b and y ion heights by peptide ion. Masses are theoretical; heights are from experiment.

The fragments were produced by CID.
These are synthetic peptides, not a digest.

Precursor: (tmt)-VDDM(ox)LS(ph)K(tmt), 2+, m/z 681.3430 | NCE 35
mz=329.239 height=90 annotation=b1; mz=376.276 height=779 annotation=y1
mz=402.200 height=40 annotation=y4 2+; mz=444.266 height=509 annotation=b2
mz=517.227 height=50 annotation=y6 2+; mz=543.274 height=100 annotation=y2
mz=559.292 height=999 annotation=b3; mz=656.358 height=190 annotation=y3
mz=706.328 height=200 annotation=b4; mz=803.394 height=360 annotation=y4
mz=819.412 height=140 annotation=b5; mz=918.421 height=260 annotation=y5
mz=986.410 height=60 annotation=b6; mz=1033.447 height=110 annotation=y6

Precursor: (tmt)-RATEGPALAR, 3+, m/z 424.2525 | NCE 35
mz=175.119 height=500 annotation=y1; mz=193.639 height=70 annotation=b1 2+
mz=215.642 height=50 annotation=y4 2+; mz=229.158 height=150 annotation=b2 2+
mz=246.156 height=120 annotation=y2; mz=264.169 height=230 annotation=y5 2+
mz=279.682 height=90 annotation=b3 2+; mz=292.679 height=80 annotation=y6 2+
mz=344.203 height=500 annotation=b4 2+; mz=357.201 height=120 annotation=y7 2+
mz=359.240 height=210 annotation=y3; mz=372.714 height=200 annotation=b5 2+
mz=386.271 height=100 annotation=b1; mz=407.725 height=350 annotation=y8 2+
mz=430.277 height=190 annotation=y4; mz=443.243 height=140 annotation=y9 2+
mz=456.759 height=400 annotation=b7 2+; mz=457.308 height=360 annotation=b2
mz=513.301 height=839 annotation=b8 2+; mz=527.330 height=330 annotation=y5
mz=548.819 height=999 annotation=b9 2+; mz=558.356 height=589 annotation=b3
mz=584.352 height=450 annotation=y6; mz=687.399 height=30 annotation=b4
mz=713.394 height=40 annotation=y7; mz=744.420 height=10 annotation=b5
mz=814.442 height=30 annotation=y8; mz=885.479 height=10 annotation=y9
mz=912.510 height=40 annotation=b7

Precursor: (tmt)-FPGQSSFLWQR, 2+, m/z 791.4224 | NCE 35
mz=377.239 height=300 annotation=b1; mz=489.257 height=30 annotation=y3
mz=531.313 height=20 annotation=b3; mz=602.341 height=30 annotation=y4
mz=603.307 height=60 annotation=y10 2+; mz=659.371 height=50 annotation=b4
mz=746.403 height=30 annotation=b5; mz=749.409 height=30 annotation=y5
mz=833.435 height=30 annotation=b6; mz=836.441 height=40 annotation=y6
mz=923.473 height=70 annotation=y7; mz=980.504 height=80 annotation=b7
mz=1051.532 height=20 annotation=y8; mz=1093.588 height=140 annotation=b8
mz=1108.553 height=50 annotation=y9; mz=1205.606 height=999 annotation=y10
mz=1279.667 height=40 annotation=b9; mz=1407.726 height=50 annotation=b10

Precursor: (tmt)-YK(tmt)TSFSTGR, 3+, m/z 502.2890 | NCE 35
mz=175.119 height=190 annotation=y1; mz=232.140 height=30 annotation=y2
mz=333.188 height=50 annotation=y3; mz=375.749 height=360 annotation=b2 2+
mz=393.234 height=290 annotation=b1; mz=420.220 height=150 annotation=y4
mz=426.273 height=230 annotation=b3 2+; mz=469.789 height=430 annotation=b4 2+
mz=543.323 height=450 annotation=b5 2+; mz=556.817 height=360 annotation=y8 2+
mz=567.289 height=230 annotation=y5; mz=586.839 height=939 annotation=b6 2+
mz=637.363 height=669 annotation=b7 2+; mz=654.321 height=250 annotation=y6
mz=665.874 height=999 annotation=b8 2+; mz=750.491 height=20 annotation=b2
mz=755.368 height=230 annotation=y7; mz=938.571 height=20 annotation=b4
mz=1085.640 height=10 annotation=b5; mz=1172.672 height=20 annotation=b6

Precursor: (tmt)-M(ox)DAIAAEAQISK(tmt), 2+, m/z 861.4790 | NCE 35
mz=376.276 height=639 annotation=y1; mz=377.206 height=110 annotation=b1
mz=463.308 height=599 annotation=y2; mz=488.287 height=20 annotation=y7 2+
mz=492.233 height=250 annotation=b2; mz=563.270 height=220 annotation=b3
mz=576.392 height=370 annotation=y3; mz=580.348 height=90 annotation=y9 2+
mz=615.866 height=60 annotation=y10 2+; mz=673.380 height=160 annotation=y11 2+
mz=676.354 height=410 annotation=b4; mz=704.450 height=350 annotation=y4
mz=747.391 height=390 annotation=b5; mz=775.488 height=899 annotation=y5
mz=818.428 height=509 annotation=b6; mz=904.530 height=390 annotation=y6
mz=947.471 height=360 annotation=b7; mz=975.567 height=649 annotation=y7
mz=1018.508 height=180 annotation=b8; mz=1046.604 height=999 annotation=y8
mz=1146.566 height=200 annotation=b9; mz=1159.688 height=320 annotation=y9
mz=1230.725 height=979 annotation=y10; mz=1259.650 height=280 annotation=b10
mz=1345.752 height=260 annotation=y11; mz=1346.682 height=240 annotation=b11

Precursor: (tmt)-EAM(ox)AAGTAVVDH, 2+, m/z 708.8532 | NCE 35
mz=271.104 height=460 annotation=y2; mz=359.213 height=80 annotation=b1
mz=370.172 height=350 annotation=y3; mz=385.196 height=20 annotation=y8 2+
mz=430.250 height=460 annotation=b2; mz=469.241 height=150 annotation=y4
mz=540.278 height=100 annotation=y5; mz=577.285 height=110 annotation=b3
mz=641.325 height=60 annotation=y6; mz=648.322 height=170 annotation=b4
mz=698.347 height=70 annotation=y7; mz=719.360 height=150 annotation=b5
mz=769.384 height=90 annotation=y8; mz=776.381 height=100 annotation=b6
mz=840.421 height=50 annotation=y9; mz=877.429 height=180 annotation=b7
mz=948.466 height=410 annotation=b8; mz=987.456 height=30 annotation=y10
mz=1047.534 height=799 annotation=b9; mz=1058.494 height=60 annotation=y11
mz=1146.603 height=839 annotation=b10; mz=1261.630 height=999 annotation=b11

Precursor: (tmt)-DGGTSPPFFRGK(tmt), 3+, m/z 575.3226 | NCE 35
mz=345.197 height=160 annotation=b1; mz=368.737 height=30 annotation=y4 2+
mz=376.276 height=70 annotation=y1; mz=402.219 height=30 annotation=b2
mz=433.297 height=370 annotation=y2; mz=442.271 height=20 annotation=y5 2+
mz=459.240 height=60 annotation=b3; mz=490.798 height=40 annotation=y6 2+
mz=539.324 height=390 annotation=y7 2+; mz=560.288 height=380 annotation=b4
mz=582.840 height=70 annotation=y8 2+; mz=633.364 height=50 annotation=y9 2+
mz=646.335 height=150 annotation=b10 2+; mz=647.320 height=470 annotation=b5
mz=661.875 height=60 annotation=y10 2+; mz=674.846 height=40 annotation=b11 2+
mz=690.385 height=999 annotation=y11 2+; mz=736.467 height=20 annotation=y4
mz=744.373 height=20 annotation=b6; mz=980.588 height=30 annotation=y6
mz=988.494 height=70 annotation=b8; mz=1077.641 height=30 annotation=y7
mz=1135.562 height=10 annotation=b9

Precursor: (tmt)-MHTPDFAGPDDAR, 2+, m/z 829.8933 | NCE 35
mz=246.156 height=280 annotation=y2; mz=361.211 height=390 annotation=b1
mz=498.270 height=240 annotation=b2; mz=515.255 height=10 annotation=b7 2+
mz=543.766 height=30 annotation=b8 2+; mz=573.263 height=30 annotation=y5
mz=581.262 height=50 annotation=y11 2+; mz=599.317 height=320 annotation=b3
mz=630.284 height=120 annotation=y6; mz=649.805 height=40 annotation=b10 2+
mz=696.370 height=20 annotation=b4; mz=701.321 height=110 annotation=y7
mz=707.319 height=60 annotation=b11 2+; mz=742.838 height=50 annotation=b12 2+
mz=811.397 height=869 annotation=b5; mz=848.390 height=999 annotation=y8
mz=958.465 height=90 annotation=b6; mz=963.417 height=40 annotation=y9
mz=1029.503 height=130 annotation=b7; mz=1060.469 height=689 annotation=y10
mz=1086.524 height=70 annotation=b8; mz=1161.517 height=180 annotation=y11
mz=1183.577 height=10 annotation=b9; mz=1298.604 height=450 annotation=b10
mz=1413.631 height=589 annotation=b11; mz=1484.668 height=50 annotation=b12

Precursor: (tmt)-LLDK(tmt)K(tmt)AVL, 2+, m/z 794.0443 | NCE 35
mz=343.254 height=60 annotation=b1; mz=456.338 height=50 annotation=b2
mz=464.815 height=20 annotation=b4 2+; mz=508.865 height=450 annotation=y5 2+
mz=566.379 height=50 annotation=y6 2+; mz=571.365 height=270 annotation=b3
mz=622.921 height=80 annotation=y7 2+; mz=643.444 height=120 annotation=b5 2+
mz=659.465 height=40 annotation=y4; mz=678.963 height=450 annotation=b6 2+
mz=728.497 height=999 annotation=b7 2+; mz=928.623 height=30 annotation=b4
mz=1016.723 height=300 annotation=y5; mz=1131.750 height=70 annotation=y6
mz=1244.834 height=70 annotation=y7; mz=1356.918 height=10 annotation=b6

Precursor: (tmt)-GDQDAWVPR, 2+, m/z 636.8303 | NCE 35
mz=272.172 height=160 annotation=y2; mz=287.192 height=40 annotation=b1
mz=371.240 height=60 annotation=y3; mz=402.219 height=579 annotation=b2
mz=530.277 height=130 annotation=b3; mz=557.319 height=70 annotation=y4
mz=645.304 height=999 annotation=b4; mz=716.341 height=220 annotation=b5
mz=743.383 height=70 annotation=y6; mz=871.442 height=370 annotation=y7
mz=902.421 height=330 annotation=b6; mz=986.469 height=30 annotation=y8
mz=1001.489 height=450 annotation=b7; mz=1098.542 height=50 annotation=b8

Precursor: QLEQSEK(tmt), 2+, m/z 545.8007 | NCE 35
mz=242.150 height=90 annotation=b2; mz=360.708 height=130 annotation=y4 2+
mz=371.193 height=160 annotation=b3; mz=376.276 height=999 annotation=y1
mz=425.229 height=140 annotation=y5 2+; mz=481.771 height=390 annotation=y6 2+
mz=499.251 height=120 annotation=b4; mz=505.318 height=490 annotation=y2
mz=586.283 height=40 annotation=b5; mz=592.350 height=609 annotation=y3
mz=715.326 height=70 annotation=b6; mz=720.409 height=200 annotation=y4
mz=849.452 height=250 annotation=y5; mz=962.536 height=20 annotation=y6